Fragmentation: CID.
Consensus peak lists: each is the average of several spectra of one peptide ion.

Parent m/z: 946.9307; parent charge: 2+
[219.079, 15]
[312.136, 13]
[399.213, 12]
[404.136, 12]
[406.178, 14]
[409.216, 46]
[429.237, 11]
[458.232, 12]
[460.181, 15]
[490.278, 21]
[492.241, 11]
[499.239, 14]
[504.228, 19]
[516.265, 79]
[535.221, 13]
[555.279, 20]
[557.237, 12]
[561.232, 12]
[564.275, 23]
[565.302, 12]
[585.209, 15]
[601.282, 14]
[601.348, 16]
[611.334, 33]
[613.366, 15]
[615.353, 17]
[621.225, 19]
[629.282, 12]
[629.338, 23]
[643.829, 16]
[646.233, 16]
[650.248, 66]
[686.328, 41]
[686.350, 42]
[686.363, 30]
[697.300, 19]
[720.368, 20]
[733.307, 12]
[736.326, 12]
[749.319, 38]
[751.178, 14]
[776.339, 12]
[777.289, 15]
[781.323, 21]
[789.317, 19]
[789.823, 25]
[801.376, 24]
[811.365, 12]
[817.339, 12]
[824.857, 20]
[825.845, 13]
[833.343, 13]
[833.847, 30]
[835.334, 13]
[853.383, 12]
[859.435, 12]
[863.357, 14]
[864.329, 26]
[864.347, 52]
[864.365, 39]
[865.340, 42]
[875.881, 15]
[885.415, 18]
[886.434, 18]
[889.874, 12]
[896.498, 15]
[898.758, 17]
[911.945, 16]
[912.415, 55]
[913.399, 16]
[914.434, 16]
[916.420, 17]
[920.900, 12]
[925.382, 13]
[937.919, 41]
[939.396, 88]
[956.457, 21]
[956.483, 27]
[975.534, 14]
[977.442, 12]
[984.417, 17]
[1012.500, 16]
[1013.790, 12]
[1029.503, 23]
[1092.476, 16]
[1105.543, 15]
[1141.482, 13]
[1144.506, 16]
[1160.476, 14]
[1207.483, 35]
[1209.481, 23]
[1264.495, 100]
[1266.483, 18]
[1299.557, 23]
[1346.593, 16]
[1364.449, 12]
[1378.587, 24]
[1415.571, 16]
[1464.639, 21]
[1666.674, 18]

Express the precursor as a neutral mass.
1891.847 Da, where the mass equals 2 times (m/z − 1.00728).

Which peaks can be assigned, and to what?
mz,ion
406.178,y3 +AC(cam)R
535.221,y4 +E
650.248,y5 +D
749.319,y6 +V
864.347,y7 +D
977.442,y8 +L
1092.476,y9 +D
1207.483,y10 +D
1264.495,y11 +G
1464.639,y13 +SL
776.339,y14 2+ +S
1666.674,y15 +D
833.847,y15 2+
429.237,b4
516.265,b5 +S
629.338,b6 +L
686.363,b7 +G
801.376,b8 +D
916.420,b9 +D
1029.503,b10 +L
1144.506,b11 +D
824.857,y15-H2O 2+
611.334,b6-H2O
601.348,a6
937.919,prec-H2O 2+
865.340,y7 isotope

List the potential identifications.
IIDSSLGDDLDVDEAC(cam)R
Assignment confidence: 0.99
Lower-ranked matches: n/a

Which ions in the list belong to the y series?
y3, y4, y5, y6, y7, y8, y9, y10, y11, y13, y14 and y15.

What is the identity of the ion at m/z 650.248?
m/z: 650.248 | Ion: y5 | Description: the last 5 residues (DEACR), charge 1+

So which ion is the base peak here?
mz=1264.495; ion=y11; description=the last 11 residues (GDDLDVDEACR), charge 1+

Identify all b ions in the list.
b4, b5, b6, b7, b8, b9, b10 and b11.